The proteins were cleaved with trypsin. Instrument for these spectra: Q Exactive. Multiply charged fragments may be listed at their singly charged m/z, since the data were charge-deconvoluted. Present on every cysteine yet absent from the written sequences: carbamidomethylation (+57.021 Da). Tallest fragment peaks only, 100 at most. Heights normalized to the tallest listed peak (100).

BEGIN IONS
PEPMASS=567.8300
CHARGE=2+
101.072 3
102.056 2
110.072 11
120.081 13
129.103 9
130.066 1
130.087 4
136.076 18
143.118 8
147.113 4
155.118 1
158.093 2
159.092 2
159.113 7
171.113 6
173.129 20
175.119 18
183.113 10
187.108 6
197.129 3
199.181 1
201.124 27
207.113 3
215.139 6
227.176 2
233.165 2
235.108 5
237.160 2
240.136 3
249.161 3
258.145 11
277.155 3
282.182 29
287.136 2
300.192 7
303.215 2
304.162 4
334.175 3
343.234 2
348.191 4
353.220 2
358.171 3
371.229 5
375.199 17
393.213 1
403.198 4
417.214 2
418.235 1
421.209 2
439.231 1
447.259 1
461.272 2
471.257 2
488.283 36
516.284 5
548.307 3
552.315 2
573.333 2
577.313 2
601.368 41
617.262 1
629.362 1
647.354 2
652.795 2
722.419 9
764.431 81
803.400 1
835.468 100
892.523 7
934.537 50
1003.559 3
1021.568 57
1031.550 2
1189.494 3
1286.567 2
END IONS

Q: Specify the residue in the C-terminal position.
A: It is arginine (R).

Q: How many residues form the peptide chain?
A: 10 residues long.

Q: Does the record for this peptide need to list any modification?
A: Modifications to report: none.

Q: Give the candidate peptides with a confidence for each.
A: ISVAYLLAER [99%]

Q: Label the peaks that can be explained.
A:
175.119	y1
304.162	y2
375.199	y3
488.283	y4
601.368	y5
764.431	y6
835.468	y7
418.235	y7(2+)
934.537	y8
1021.568	y9
201.124	b2
300.192	b3
371.229	b4
158.093	y1-NH3
287.136	y2-NH3
358.171	y3-NH3
471.257	y4-NH3
1003.559	y9-H2O
183.113	b2-H2O
282.182	b3-H2O
353.220	b4-H2O
516.284	b5-H2O
629.362	b6-H2O
173.129	a2
343.234	a4
143.118	internal VA-CO
159.113	internal SV-CO
171.113	internal VA
187.108	internal SV
199.181	internal LL-CO
207.113	internal AY-CO
227.176	internal LL
235.108	internal AY
240.136	internal SVA-H2O
249.161	internal YL-CO
258.145	internal SVA
277.155	internal YL
334.175	internal VAY
348.191	internal AYL
421.209	internal SVAY
447.259	internal VAYL
102.056	Imm-E
136.076	Imm-Y

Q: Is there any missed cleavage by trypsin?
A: None.

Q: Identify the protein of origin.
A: Sodium stibogluconate resistance protein (Tb07.27E10.660, Q57ZF5), residues 132 to 141.